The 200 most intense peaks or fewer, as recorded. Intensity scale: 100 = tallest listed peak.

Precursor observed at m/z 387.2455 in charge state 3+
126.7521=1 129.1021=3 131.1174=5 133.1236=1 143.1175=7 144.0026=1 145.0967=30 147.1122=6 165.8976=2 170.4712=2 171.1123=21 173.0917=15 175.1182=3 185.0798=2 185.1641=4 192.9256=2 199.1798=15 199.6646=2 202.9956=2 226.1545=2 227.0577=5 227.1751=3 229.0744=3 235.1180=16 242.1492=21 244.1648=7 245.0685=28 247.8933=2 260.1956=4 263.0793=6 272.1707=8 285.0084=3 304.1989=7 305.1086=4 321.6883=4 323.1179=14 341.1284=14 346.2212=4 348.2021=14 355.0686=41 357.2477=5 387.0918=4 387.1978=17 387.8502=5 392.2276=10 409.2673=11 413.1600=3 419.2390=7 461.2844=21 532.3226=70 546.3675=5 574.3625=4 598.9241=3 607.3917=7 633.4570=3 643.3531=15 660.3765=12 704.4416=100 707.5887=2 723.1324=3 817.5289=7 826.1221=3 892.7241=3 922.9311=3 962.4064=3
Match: TAAVLPHILPK (confidence 99%)
Calculated mass: 1158.7125 Da | Precursor mass error: +1.9 ppm | Intensity explained: 39% | Backbone bonds with an ion: 7 of 10 | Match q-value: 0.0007
Matched peaks: 147.1122 [y1 +K] | 244.1648 [y2 +P] | 357.2477 [y3 +L] | 607.3917 [y5 +HI] | 304.1989 [y5^2] | 704.4416 [y6 +P] | 817.5289 [y7 +L] | 409.2673 [y7^2] | 173.0917 [b2 +TA] | 129.1021 [y1-H2O] | 226.1545 [y2-H2O] | 145.0967 [a2] | 242.1492 [int AAV] | 348.2021 [int LPH] | 461.2844 [int LPHI]

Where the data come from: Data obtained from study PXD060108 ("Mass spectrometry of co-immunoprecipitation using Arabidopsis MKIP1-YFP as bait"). The sample was prepared from Arabidopsis thaliana. The sample: strain: Col-0; extract: anti-YFP co-immunoprecipitate. Proteins were cut into peptides with trypsin. Instrument = Q Exactive. Charge deconvolution was applied to those fragments whose charge was readable.